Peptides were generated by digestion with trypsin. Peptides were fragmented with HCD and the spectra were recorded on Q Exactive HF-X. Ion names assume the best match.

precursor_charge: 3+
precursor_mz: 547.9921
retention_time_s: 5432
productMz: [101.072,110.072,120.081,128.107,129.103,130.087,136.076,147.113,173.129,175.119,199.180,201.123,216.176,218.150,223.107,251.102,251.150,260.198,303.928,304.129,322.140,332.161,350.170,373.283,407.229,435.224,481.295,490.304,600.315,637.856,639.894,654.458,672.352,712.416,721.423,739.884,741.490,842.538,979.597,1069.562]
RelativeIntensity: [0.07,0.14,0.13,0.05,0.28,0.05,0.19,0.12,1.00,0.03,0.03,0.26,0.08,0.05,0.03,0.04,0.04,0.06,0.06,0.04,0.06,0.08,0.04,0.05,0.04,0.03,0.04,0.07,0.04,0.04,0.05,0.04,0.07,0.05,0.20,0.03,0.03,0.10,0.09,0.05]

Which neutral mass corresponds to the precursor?
The expression (m/z − 1.00728) × 3 evaluates to 1640.954 Da.

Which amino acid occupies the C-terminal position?
The residue is lysine (K).

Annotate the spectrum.
y1 (147.113) | y2 (260.198) | y3 (373.283) | y6 (654.458) | y7 (741.490) | y8 (842.538) | y9 (979.597) | y9 2+ (490.304) | y12 2+ (639.894) | y13 2+ (721.423) | b2 (201.123) | y1-H2O (129.103) | y1-NH3 (130.087) | y9-H2O 2+ (481.295) | y13-H2O 2+ (712.416) | a2 (173.129) | int(YS-CO) (223.107) | int(YS) (251.102) | int(LH) (251.150) | int(VYS-H2O) (332.161) | int(VYS) (350.170) | imm H (110.072) | imm Y (136.076)

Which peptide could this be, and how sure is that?
#1 TVYSVLHTSPAILLK, secure, 99%

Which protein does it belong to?
Polypeptide N-acetylgalactosaminyltransferase 6 (Galnt6, Q8C7U7), residues 196 to 210.

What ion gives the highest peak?
That's a2 at m/z 173.129, in other words the first 2 residues (TV), charge 1+, minus CO.

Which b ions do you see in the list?
b2.